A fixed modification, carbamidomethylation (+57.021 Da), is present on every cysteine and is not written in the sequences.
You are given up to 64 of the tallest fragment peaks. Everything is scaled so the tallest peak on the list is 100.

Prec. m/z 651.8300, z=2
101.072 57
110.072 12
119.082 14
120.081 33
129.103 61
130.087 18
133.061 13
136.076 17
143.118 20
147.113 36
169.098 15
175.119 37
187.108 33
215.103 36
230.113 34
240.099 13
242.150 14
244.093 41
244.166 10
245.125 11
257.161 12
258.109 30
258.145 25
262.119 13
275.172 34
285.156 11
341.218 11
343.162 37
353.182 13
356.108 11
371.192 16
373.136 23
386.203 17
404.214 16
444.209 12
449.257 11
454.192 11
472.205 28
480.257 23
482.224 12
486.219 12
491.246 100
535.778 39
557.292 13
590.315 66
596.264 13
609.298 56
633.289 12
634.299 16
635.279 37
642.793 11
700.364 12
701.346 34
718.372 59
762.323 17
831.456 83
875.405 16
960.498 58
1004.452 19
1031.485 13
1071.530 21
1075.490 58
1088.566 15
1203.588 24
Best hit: VDQELQVSEQK (secure)
Formula: C54H91N15O22
Precursor mass error: -0.7 ppm
Matched intensity: 68%
Measured neutral mass: 1301.645 Da
Identified fragments:
m/z 147.113: y1
m/z 275.172: y2
m/z 404.214: y3
m/z 491.246: y4
m/z 590.315: y5
m/z 718.372: y6
m/z 831.456: y7
m/z 960.498: y8
m/z 1088.566: y9
m/z 1203.588: y10
m/z 215.103: b2
m/z 343.162: b3
m/z 472.205: b4
m/z 129.103: y1-H2O
m/z 130.087: y1-NH3
m/z 257.161: y2-H2O
m/z 258.145: y2-NH3
m/z 386.203: y3-H2O
m/z 700.364: y6-H2O
m/z 701.346: y6-NH3
m/z 1071.530: y9-NH3
m/z 535.778: y9-H2O++
m/z 454.192: b4-H2O
m/z 187.108: a2
m/z 444.209: a4
m/z 230.113: internal-QE-CO
m/z 240.099: internal-QE-H2O
m/z 242.150: internal-LQ
m/z 244.093: internal-DQ
m/z 258.109: internal-QE
m/z 341.218: internal-LQV
m/z 353.182: internal-QEL-H2O
m/z 371.192: internal-QEL
m/z 373.136: internal-DQE
m/z 486.219: internal-DQEL
m/z 101.072: Imm-Q

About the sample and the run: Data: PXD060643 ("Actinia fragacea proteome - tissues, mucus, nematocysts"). The biological source of the sample is Actinia fragacea. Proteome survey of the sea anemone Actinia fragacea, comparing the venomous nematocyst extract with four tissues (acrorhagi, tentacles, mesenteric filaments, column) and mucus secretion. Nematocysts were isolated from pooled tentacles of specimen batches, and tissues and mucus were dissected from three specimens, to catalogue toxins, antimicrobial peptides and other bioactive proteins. For digestion, trypsin was used. The instrument was Q Exactive HF, and the fragmentation method was HCD.